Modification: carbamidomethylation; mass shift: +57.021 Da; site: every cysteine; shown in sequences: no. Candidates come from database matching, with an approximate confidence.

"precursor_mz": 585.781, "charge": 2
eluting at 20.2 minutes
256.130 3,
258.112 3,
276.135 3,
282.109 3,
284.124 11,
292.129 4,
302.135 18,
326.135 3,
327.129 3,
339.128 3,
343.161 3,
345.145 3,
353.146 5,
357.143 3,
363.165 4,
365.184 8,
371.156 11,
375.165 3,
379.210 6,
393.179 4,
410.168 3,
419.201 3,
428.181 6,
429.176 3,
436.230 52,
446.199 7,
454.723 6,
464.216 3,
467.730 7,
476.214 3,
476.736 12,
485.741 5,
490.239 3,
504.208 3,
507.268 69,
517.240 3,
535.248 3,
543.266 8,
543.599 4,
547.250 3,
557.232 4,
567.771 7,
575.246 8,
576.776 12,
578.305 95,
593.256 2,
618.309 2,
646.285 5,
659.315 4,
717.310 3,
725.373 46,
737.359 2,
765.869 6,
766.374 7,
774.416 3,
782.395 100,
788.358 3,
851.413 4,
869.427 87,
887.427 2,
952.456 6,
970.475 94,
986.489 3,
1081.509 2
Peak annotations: 379.210: y3 +FGR, 436.230: y4 +G, 507.268: y5 +A, 578.305: y6 +A, 725.373: y7 +F, 782.395: y8 +G, 869.427: y9 +S, 970.475: y10 +T, 485.741: y10^2+, 302.135: b3 +AET, 593.256: b6 +SGF, 419.201: y4-NH3, 490.239: y5-NH3, 851.413: y9-H2O, 952.456: y10-H2O, 476.736: y10-H2O^2+, 1081.509: y11-H2O, 284.124: b3-H2O, 371.156: b4-H2O, 428.181: b5-H2O, 575.246: b6-H2O, 646.285: b7-H2O, 576.776: precursor-H2O^2+, 276.135: int GFA, 292.129: int SGF, 363.165: int SGFA, 393.179: int TSGF
Best hit: AETSGFAAGFGR
ID confidence: secure, 99%
Explained intensity: 82%
Source protein: exoribonuclease II (MXAN_0024, Q1DGB6)
Residues: 418-429
Species: Myxococcus xanthus
Neutral mass: 1169.547 Da
Peptide ends: one end was not made by the enzyme

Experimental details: Origin (species): Myxococcus xanthus DK 1622. Sample details: strain: DK1622 background; material: cells. The protease used was trypsin. Measured on Orbitrap Exploris 480 (HCD).